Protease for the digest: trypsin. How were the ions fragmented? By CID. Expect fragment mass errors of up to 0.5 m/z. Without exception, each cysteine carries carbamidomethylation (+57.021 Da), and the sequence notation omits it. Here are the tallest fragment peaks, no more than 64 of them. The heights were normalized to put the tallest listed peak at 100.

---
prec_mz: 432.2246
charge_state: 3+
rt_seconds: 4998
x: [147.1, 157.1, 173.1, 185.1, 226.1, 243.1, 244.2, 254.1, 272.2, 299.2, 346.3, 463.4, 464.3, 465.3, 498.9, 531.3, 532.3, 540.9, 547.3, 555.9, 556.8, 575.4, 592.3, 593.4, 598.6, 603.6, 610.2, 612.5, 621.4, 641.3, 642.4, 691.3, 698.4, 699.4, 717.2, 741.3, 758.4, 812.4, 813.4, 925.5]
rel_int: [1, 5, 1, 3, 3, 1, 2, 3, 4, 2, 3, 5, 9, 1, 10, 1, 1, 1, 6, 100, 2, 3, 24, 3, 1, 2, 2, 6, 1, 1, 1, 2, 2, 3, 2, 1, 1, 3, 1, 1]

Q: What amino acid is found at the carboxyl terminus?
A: K, that is, lysine.

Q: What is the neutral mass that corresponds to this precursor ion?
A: 1293.652 Da, the result of (m/z minus 1.00728) times 3.

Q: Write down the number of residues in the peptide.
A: The peptide is 11 residues long.

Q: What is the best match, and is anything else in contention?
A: ALNALAMYHYK - secure

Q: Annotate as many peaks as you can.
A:
a2	157.1
b2	185.1
b3	299.2
y7++	463.4
y8++	498.9
y9++	555.9
y4-H2O	592.3
y4-H2O 13C	593.4
y4	610.2
y10++	612.5
y6	812.4
y6 13C	813.4

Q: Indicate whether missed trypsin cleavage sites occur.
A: Zero missed sites.

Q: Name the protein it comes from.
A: Adventurous gliding motility protein T (AZI85_05500, A0A150WIN1, Bdellovibrio bacteriovorus), residues 99 to 109; it is shared, with other genes numbering 3.

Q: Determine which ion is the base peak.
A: m/z: 555.9 | Ion: y9++ | Description: the last 9 residues (NALAMYHYK), charge 2+